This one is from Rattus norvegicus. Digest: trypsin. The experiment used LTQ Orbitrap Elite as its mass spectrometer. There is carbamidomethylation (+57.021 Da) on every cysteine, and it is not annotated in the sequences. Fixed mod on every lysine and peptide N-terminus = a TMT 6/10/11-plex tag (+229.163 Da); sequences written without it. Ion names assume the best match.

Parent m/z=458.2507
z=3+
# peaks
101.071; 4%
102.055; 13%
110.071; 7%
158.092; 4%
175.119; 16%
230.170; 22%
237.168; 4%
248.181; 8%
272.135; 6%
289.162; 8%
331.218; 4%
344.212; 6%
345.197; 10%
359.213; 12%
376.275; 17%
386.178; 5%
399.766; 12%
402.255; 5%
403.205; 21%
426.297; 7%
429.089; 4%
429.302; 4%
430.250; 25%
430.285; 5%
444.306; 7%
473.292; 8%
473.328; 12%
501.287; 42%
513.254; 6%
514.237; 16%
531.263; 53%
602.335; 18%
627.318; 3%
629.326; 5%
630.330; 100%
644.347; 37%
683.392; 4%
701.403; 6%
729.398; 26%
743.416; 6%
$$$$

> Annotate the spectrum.
175.119,y1
289.162,y2
403.205,y3
531.263,y4
644.347,y5
743.416,y6
359.213,b1
430.250,b2
501.287,b3
630.330,b4
729.398,b5
158.092,y1-NH3
272.135,y2-NH3
386.178,y3-NH3
513.254,y4-H2O
514.237,y4-NH3
627.318,y5-NH3
331.218,a1
402.255,a2
473.292,a3
602.335,a4
701.403,a5
101.071,immonium Q
102.055,immonium E
230.170,tag ion

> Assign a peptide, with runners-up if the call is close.
EAAEVLQNNR
How sure: very high